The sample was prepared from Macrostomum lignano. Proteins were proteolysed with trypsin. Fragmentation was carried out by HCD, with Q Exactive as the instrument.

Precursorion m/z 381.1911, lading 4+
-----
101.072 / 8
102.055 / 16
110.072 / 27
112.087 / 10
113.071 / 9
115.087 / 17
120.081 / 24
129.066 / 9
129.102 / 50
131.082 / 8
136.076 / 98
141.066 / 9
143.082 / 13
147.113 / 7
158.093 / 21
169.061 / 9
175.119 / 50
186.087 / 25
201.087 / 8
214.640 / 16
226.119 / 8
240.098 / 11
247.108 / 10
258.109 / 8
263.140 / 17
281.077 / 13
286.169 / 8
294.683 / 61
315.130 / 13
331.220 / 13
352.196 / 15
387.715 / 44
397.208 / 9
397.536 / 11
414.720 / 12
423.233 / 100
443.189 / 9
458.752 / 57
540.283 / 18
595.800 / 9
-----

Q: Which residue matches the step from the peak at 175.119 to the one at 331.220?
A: The gap equals 156.101 and corresponds to arginine (R), which has a residue mass of 156.101.

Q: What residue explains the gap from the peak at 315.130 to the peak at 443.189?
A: Peak-to-peak difference 128.059; matches glutamine (Q), residue mass 128.059.

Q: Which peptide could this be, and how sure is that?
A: NAEQYAAADKERR
Certainty: confident
Lower-ranked matches: nothing close

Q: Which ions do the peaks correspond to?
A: immonium Q at 101.072 | immonium E at 102.055 | immonium R-NH3 at 112.087 | internal-AA-CO at 115.087 | immonium Y at 136.076 | internal-AA at 143.082 | a2 at 158.093 | b2-NH3 at 169.061 | y1 at 175.119 | b2 at 186.087 | internal-AE at 201.087 | internal-EQ-H2O at 240.098 | internal-EQ at 258.109 | y4-NH3(2+) at 286.169 | y4(2+) at 294.683 | b3 at 315.130 | y2 at 331.220 | y5(2+) at 352.196 | y6(2+) at 387.715 | y7-NH3(2+) at 414.720 | y7(2+) at 423.233 | b4 at 443.189 | y8(2+) at 458.752 | y9(2+) at 540.283 | y10-NH3(2+) at 595.800

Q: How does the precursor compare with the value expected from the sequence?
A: Taking 381.1906 as the calculated m/z, the error equals +1.4 ppm.

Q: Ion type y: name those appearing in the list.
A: y1, y2, y4, y5, y6, y7, y8 and y9.

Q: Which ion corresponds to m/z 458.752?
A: It is y8(2+) at m/z 458.752: the last 8 residues (AAADKERR), charge 2+.